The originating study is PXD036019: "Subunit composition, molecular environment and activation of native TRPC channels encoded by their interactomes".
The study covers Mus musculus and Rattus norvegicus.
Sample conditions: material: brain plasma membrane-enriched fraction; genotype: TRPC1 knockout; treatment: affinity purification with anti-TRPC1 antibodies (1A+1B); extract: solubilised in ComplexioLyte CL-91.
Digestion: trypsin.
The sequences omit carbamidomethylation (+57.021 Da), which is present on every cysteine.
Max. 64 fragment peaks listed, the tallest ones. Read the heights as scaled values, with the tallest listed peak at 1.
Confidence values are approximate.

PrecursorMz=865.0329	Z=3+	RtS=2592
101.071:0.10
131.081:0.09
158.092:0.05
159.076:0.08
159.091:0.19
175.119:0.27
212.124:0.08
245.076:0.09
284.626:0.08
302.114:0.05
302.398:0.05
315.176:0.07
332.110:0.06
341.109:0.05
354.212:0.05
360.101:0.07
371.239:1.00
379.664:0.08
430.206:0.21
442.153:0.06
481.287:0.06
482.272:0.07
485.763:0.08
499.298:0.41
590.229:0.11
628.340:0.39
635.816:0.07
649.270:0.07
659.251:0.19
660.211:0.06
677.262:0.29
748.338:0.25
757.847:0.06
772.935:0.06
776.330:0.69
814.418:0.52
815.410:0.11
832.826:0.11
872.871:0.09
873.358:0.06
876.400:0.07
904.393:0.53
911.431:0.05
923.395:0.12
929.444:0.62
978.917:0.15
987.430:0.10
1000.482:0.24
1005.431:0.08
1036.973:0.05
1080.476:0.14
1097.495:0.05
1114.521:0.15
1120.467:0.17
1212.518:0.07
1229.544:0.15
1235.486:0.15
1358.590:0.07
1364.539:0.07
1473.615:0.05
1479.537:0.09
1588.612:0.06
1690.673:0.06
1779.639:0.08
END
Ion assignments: {"175.119": "y1", "371.239": "y3", "499.298": "y4", "628.340": "y5", "814.418": "y6", "929.444": "y7", "1000.482": "y8", "1114.521": "y9", "1229.544": "y10", "1358.590": "y11", "1473.615": "y12", "315.176": "b3", "158.092": "b3^2", "430.206": "b4", "590.229": "b5", "677.262": "b6", "776.330": "b7", "904.393": "b8", "1005.431": "b9", "1120.467": "b10", "1235.486": "b11", "1364.539": "b12", "1479.537": "b13", "832.826": "b15^2", "1779.639": "b16", "354.212": "y3-NH3", "481.287": "y4-H2O", "482.272": "y4-NH3", "911.431": "y7-H2O", "1097.495": "y9-NH3", "1212.518": "y10-NH3", "659.251": "b6-H2O", "379.664": "b7-H2O^2", "987.430": "b9-H2O", "649.270": "a6", "748.338": "a7", "876.400": "a8", "131.081": "int(SA-CO)", "159.076": "int(SA)", "245.076": "int(DE)", "302.114": "int(DW)", "332.110": "int(TDD)", "360.101": "int(DDE)", "101.071": "immonium Q", "159.091": "immonium W", "815.410": "y6 M+1"}
First choice: RSADCSVQTDDEDNADWEQPVR
Probability: 99%
Modified residues: only the fixed ones
Molecular formula: C103H157N33O44S
Precursor mass error: -0.5 ppm
Intensity explained: 86%
Bond coverage: 18 of 21
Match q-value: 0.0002
Source protein: Protein bassoon (Bsn, O88737)
Position in protein: 2614-2635
Organism: Mus musculus
Observed mass: 2592.077 Da
Residues whose order the peaks leave open: R1-A3, P20-V21